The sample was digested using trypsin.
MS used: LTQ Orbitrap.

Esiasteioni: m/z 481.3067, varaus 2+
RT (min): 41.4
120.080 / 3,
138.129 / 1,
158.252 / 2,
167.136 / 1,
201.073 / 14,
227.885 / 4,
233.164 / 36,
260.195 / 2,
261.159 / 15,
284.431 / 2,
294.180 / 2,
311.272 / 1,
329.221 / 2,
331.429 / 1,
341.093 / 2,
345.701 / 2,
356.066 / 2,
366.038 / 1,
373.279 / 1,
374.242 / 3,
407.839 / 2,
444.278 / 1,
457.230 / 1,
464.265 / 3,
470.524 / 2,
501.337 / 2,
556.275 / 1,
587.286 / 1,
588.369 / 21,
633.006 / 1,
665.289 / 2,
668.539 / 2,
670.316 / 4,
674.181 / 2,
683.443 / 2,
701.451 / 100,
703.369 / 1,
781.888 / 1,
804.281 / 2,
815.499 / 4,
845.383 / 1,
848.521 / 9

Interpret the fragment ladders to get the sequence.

The precursor m/z of 481.3067 at charge 2+ translates to a neutral mass of 960.599 Da.

y series read C-terminus first; origin at water plus a proton (19.018):
y2 260.195: +241.177 = possibly K + L/I (order not shown)
y3 373.279: +113.084 = L/I
y4 501.337: +128.058 = Q
y5 588.369: +87.032 = S
y6 701.451: +113.082 = L/I
y7 848.521: +147.070 = F
The gap from the last y ion to the whole peptide (MH+) is 113.09, which corresponds to L/I

b series, reading in from the N-terminus, initial value a proton (1.007):
b2 261.159: +260.152 = possibly F + L/I (order not shown)
b3 374.242: +113.083 = L/I
b 815.499: +441.257 = a gap, not read here
Difference between MH+ less water and the last b ion: 128.10 = K

Across the two ladders, b 815.499 to the complement of y 260.195: 113.08 = L/I

With a calculated mass of 960.601 Da, IFLSQLLK is the matched peptide. The ladders do not distinguish L from I.

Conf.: 99%
Peak annotations: y2 = 260.195, y3 = 373.279, y4 = 501.337, y5 = 588.369, y6 = 701.451, y7 = 848.521, b2 = 261.159, b3 = 374.242, b7 = 815.499, y6-H2O = 683.443, a2 = 233.164, immonium F = 120.080